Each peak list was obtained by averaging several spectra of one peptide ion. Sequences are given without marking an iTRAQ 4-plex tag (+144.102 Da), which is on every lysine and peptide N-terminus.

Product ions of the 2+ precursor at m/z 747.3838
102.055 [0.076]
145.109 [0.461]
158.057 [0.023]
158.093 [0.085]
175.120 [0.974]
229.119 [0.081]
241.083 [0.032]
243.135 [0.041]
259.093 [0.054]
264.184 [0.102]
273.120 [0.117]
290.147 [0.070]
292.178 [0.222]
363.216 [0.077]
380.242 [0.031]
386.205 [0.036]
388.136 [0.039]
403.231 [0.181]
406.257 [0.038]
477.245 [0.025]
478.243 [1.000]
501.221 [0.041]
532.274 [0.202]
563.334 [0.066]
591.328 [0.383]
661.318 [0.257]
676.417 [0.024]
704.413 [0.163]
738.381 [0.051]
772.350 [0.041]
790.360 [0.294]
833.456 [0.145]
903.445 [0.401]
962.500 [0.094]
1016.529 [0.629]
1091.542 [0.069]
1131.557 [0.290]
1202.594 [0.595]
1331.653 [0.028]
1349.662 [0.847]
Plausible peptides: {"FADLLEEEIDR": "near certain"}
Modifications: only the fixed ones
Elemental formula: C63[13C]3H104N15[15N]O23
Calculated monoisotopic mass: 1492.7531 Da
Matched intensity: 88%
Residues whose order the peaks leave open: none
Peak annotations: 102.055 [imm E]; 145.109 [cleaved tag]; 158.093 [y1-NH3]; 175.120 [y1]; 229.119 [int DL]; 241.083 [int EE-H2O]; 243.135 [int LE]; 259.093 [int EE]; 264.184 [a1]; 273.120 [y2-NH3]; 290.147 [y2]; 292.178 [b1]; 363.216 [b2]; 386.205 [y3-NH3]; 388.136 [int EEE]; 403.231 [y3]; 478.243 [b3]; 501.221 [int LEEE]; 532.274 [y4]; 563.334 [a4]; 591.328 [b4]; 661.318 [y5]; 676.417 [a5]; 704.413 [b5]; 738.381 [precursor-H2O++]; 772.350 [y6-H2O]; 790.360 [y6]; 833.456 [b6]; 903.445 [y7]; 962.500 [b7]; 1016.529 [y8]; 1091.542 [b8]; 1131.557 [y9]; 1202.594 [y10]

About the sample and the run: Species sampled: Plasmodium falciparum. Ions fragmented via HCD.